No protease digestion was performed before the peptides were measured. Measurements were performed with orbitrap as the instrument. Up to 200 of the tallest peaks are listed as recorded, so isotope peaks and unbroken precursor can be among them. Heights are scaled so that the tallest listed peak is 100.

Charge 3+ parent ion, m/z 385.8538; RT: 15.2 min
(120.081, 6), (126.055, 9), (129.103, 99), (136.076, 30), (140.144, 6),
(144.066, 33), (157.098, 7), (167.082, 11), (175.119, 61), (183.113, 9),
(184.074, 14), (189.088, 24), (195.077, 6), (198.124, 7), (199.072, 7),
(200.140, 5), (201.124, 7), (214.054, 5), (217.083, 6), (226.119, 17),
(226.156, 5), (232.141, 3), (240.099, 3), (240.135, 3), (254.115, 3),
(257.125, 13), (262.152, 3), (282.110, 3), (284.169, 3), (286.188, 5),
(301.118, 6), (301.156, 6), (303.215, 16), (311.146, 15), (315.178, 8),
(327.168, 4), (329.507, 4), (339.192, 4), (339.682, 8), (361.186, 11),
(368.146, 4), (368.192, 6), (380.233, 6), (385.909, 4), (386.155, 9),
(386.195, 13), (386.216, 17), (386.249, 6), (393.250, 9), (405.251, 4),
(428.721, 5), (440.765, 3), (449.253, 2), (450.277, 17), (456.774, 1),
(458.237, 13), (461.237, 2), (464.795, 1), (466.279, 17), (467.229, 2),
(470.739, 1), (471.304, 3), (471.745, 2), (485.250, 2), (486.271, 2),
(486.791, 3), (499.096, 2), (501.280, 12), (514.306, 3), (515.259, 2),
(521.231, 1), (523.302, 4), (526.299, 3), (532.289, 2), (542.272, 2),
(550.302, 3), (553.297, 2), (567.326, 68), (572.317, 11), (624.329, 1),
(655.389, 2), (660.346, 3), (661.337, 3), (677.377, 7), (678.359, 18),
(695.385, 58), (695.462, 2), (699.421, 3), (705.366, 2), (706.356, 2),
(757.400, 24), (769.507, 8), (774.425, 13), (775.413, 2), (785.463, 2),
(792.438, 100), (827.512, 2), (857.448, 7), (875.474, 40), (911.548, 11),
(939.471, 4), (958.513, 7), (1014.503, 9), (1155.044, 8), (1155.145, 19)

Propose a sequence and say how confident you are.
DTM(ox)PQTYKR (0.99)

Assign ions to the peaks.
175.119: y1+, 303.215: y2+, 466.279: y3+, 567.326: y4+, 284.169: y4++, 695.385: y5+, 792.438: y6+, 939.471: y7+, 217.083: b2+, 286.188: y2-NH3+, 449.253: y3-NH3+, 550.302: y4-NH3+, 677.377: y5-H2O+, 678.359: y5-NH3+, 339.192: y5-H2O++, 339.682: y5-NH3++, 774.425: y6-H2O+, 775.413: y6-NH3+, 875.474: y7-CH4SO+, 461.237: y7-H2O++, 199.072: b2-H2O+, 189.088: a2+, 198.124: PQ-CO internal, 226.119: PQ internal, 327.168: PQT internal, 136.076: imm Y

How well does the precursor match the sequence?
Referenced to the computed m/z of 385.8536, the error is +0.5 ppm.

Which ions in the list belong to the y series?
y1, y2, y3, y4, y5, y6 and y7.

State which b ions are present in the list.
b2.

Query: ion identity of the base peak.
It is y6+ at m/z 792.438: the last 6 residues (PQTYKR), charge 1+.